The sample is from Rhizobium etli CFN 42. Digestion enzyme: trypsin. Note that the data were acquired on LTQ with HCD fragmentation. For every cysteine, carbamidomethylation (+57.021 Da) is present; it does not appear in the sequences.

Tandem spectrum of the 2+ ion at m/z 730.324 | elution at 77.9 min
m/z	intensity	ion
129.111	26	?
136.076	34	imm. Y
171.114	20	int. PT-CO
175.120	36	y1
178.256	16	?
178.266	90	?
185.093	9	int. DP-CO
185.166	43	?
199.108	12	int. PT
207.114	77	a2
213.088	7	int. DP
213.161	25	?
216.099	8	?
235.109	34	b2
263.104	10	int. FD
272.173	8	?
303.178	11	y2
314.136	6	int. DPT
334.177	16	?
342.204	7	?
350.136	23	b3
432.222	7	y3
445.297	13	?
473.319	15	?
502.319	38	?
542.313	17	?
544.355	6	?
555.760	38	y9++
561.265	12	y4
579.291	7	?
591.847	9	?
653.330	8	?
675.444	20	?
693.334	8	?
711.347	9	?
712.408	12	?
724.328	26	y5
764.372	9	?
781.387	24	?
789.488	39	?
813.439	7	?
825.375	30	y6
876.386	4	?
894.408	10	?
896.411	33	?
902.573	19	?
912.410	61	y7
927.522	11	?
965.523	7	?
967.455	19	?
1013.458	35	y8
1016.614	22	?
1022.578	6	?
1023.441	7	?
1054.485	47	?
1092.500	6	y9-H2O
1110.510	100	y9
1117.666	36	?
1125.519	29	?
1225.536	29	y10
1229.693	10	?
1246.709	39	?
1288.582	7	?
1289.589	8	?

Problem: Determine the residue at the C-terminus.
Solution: The residue is arginine (R).

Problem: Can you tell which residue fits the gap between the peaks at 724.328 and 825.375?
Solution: The observed gap, 101.047, agrees with the residue mass of threonine (T), 101.048.

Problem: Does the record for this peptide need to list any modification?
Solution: No modification to report.

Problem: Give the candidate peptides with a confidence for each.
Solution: {"SFDPTSTYEEQR": "99%"}

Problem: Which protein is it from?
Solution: Hypothetical conserved protein (RHE_PF00447, Q2JYJ9), residues 92 to 103.